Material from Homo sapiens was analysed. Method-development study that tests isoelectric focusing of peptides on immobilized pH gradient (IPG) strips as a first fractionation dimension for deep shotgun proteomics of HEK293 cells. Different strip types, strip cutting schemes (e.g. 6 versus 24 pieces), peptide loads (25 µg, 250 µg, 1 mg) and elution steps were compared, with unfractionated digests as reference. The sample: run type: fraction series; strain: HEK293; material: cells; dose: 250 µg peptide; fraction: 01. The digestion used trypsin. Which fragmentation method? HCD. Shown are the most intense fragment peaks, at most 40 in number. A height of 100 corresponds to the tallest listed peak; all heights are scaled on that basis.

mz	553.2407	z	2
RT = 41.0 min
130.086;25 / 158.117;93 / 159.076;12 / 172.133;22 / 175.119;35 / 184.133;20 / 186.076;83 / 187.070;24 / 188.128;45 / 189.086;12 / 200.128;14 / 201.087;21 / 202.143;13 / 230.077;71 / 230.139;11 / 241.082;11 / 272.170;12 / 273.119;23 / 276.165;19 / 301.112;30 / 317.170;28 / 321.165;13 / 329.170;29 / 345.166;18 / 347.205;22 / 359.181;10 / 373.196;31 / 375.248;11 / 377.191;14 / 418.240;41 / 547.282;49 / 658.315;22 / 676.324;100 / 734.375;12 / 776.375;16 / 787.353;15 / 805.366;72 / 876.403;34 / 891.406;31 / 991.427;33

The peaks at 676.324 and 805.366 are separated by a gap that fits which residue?
The observed gap, 129.042, agrees with the residue mass of glutamate (E), 129.043.

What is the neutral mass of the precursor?
That works out to 1104.467 Da: (m/z − 1.00728) × 2.

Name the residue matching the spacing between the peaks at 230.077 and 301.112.
The peaks are 71.035 apart, matching alanine (A) with residue mass 71.037.

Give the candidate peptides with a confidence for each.
1) (carb)-ADAEEEAATR	99%

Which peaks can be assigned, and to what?
internal-DA-28 = 159.076; y1 = 175.119; internal-DA = 187.070; internal-AE = 201.087; b2 = 230.077; a3 = 273.119; y2 = 276.165; b3 = 301.112; y3 = 347.205; y4 = 418.240; y5 = 547.282; y6-18 = 658.315; y6 = 676.324; y7-18 = 787.353; y7 = 805.366; y8 = 876.403; y9 = 991.427

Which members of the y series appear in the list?
y1, y2, y3, y4, y5, y6, y7, y8 and y9.

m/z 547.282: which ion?
m/z 547.282, ion y5, the last 5 residues (EAATR), charge 1+.

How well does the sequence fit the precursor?
That is an error of -1.4 ppm, since the calculated m/z is 553.2414.

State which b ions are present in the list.
b2 and b3.